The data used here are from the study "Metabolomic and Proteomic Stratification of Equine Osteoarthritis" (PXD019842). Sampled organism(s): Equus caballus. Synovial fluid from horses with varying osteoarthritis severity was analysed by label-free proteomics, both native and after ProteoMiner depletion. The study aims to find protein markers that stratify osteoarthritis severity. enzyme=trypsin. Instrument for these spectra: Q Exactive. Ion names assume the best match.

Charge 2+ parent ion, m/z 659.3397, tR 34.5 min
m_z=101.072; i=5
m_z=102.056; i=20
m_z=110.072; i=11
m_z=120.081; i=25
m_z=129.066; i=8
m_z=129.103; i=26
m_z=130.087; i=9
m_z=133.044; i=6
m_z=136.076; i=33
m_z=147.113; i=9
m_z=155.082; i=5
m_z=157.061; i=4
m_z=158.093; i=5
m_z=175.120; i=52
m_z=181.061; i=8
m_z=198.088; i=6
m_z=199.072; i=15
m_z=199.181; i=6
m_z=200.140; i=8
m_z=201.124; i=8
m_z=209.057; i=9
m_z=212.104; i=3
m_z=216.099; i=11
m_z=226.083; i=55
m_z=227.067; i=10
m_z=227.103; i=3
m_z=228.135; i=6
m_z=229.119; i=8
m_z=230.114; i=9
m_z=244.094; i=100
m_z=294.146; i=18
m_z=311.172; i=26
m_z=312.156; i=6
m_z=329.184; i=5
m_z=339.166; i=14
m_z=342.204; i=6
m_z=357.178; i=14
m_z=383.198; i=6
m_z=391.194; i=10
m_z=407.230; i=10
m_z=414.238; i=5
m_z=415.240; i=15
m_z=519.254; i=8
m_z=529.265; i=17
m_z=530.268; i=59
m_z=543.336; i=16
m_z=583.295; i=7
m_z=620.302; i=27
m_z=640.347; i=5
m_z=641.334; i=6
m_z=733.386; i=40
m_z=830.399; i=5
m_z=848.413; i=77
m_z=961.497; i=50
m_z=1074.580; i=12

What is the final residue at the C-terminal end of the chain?
Arginine (R).

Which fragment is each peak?
y1 +R at 175.120, y3 +TD at 391.194, y4 +Q at 519.254, y5 +T at 620.302, y6 +L at 733.386, y7 +D at 848.413, y8 +I at 961.497, y9 +I at 1074.580, b2 +EN at 244.094, b3 +I at 357.178, y1-17 at 158.093, y7-18 at 830.399, b2-18 at 226.083, b2-17 at 227.067, b3-18 at 339.166, a1 at 102.056, a2 at 216.099, a3 at 329.184, int(NI-28) at 200.140, int(ID-28) at 201.124, int(TQ-18) at 212.104, int(NI) at 228.135, int(ID) at 229.119, int(TQ) at 230.114, int(IID) at 342.204, Imm-Q at 101.072

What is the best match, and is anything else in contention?
ENIIDLTQTDR 0.99